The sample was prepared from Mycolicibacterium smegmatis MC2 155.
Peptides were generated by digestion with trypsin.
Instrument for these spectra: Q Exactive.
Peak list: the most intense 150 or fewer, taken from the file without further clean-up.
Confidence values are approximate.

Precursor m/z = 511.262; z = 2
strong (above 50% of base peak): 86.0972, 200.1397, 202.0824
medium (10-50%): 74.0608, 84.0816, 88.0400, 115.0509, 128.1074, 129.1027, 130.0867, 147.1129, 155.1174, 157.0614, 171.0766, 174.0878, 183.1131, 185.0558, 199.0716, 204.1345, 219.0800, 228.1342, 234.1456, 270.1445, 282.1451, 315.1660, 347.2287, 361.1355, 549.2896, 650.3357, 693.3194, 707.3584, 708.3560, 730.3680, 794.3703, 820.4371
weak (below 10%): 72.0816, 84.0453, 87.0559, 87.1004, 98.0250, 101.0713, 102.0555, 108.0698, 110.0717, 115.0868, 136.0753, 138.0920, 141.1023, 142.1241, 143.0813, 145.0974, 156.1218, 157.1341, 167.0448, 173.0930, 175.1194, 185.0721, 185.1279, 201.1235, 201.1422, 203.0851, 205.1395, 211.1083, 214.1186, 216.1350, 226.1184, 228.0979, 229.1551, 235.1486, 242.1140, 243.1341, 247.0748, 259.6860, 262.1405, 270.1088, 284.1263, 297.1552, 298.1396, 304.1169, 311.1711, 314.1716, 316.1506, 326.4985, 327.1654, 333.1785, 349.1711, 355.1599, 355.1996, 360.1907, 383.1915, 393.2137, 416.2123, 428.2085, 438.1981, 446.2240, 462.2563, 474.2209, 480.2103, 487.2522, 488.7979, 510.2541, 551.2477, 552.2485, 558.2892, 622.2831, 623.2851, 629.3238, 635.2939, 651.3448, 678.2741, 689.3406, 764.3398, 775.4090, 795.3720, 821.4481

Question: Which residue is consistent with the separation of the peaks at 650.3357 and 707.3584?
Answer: With a residue mass of 57.0215, glycine (G) matches the gap of 57.0227.

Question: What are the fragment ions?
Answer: 74.0608 T immonium, 84.0816 K-NH3 immonium, 86.0972 L/I immonium, 87.0559 N immonium, 87.1004 L/I immonium M+1, 88.0400 D immonium, 129.1027 y(1)-H2O, 130.0867 y(1)-NH3, 147.1129 y(1), 174.0878 a(2), 185.0558 b(2)-NH3, 202.0824 b(2), 203.0851 b(2) M+1, 216.1350 y(2)-H2O, 234.1456 y(2), 235.1486 y(2) M+1, 297.1552 b(3)-H2O, 298.1396 b(3)-NH3, 304.1169 internal-TSD, 315.1660 b(3), 316.1506 internal-SDI, 347.2287 y(3), 355.1599 b(4)-NH3, 361.1355 internal-GTSD, 462.2563 y(4), 549.2896 y(5), 650.3357 y(6), 651.3448 y(6) M+1, 689.3406 y(7)-H2O, 707.3584 y(7), 708.3560 y(7) M+1, 820.4371 y(8)

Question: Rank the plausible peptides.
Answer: SNLGTSDISK (confidence 99%)

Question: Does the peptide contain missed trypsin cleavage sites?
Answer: The peptide contains none.

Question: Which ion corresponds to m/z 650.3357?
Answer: m/z 650.3357 = y(6); the last 6 residues (TSDISK), charge 1+.